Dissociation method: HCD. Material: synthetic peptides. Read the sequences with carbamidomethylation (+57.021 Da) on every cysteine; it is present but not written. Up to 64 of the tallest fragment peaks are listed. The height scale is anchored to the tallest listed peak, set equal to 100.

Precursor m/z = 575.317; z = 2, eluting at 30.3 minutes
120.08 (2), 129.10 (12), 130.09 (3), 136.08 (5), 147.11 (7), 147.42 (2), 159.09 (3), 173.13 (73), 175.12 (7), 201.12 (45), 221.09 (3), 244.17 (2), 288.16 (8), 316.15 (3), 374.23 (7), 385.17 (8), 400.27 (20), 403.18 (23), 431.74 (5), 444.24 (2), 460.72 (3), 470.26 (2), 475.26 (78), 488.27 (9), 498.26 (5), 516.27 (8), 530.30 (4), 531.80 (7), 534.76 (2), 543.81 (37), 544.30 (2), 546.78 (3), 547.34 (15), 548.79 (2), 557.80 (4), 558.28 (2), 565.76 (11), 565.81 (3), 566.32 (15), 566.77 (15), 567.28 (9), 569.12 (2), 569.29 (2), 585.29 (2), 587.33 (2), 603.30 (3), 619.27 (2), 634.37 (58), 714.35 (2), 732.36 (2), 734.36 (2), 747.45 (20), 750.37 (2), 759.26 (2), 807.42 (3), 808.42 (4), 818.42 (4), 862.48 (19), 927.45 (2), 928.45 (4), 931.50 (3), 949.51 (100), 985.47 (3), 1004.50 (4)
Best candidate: SISDISFPKR, near certain
Modified residues: none; Monoisotopic mass: 1148.6190 Da; Intensity explained: 76%; Cleavages seen: 8 of 9; Measured neutral mass: 1148.619 Da
Annotated peaks:
  175.12 y1
  400.27 y3
  547.34 y4
  634.37 y5
  747.45 y6
  374.23 y6^2+
  862.48 y7
  431.74 y7^2+
  949.51 y8
  475.26 y8^2+
  531.80 y9^2+
  201.12 b2
  288.16 b3
  403.18 b4
  516.27 b5
  603.30 b6
  931.50 y8-18
  385.17 b4-18
  498.26 b5-18
  585.29 b6-18
  732.36 b7-18
  173.13 a2
  488.27 a5
  566.32 p-18^2+
  316.15 internal ISD
  120.08 imm. F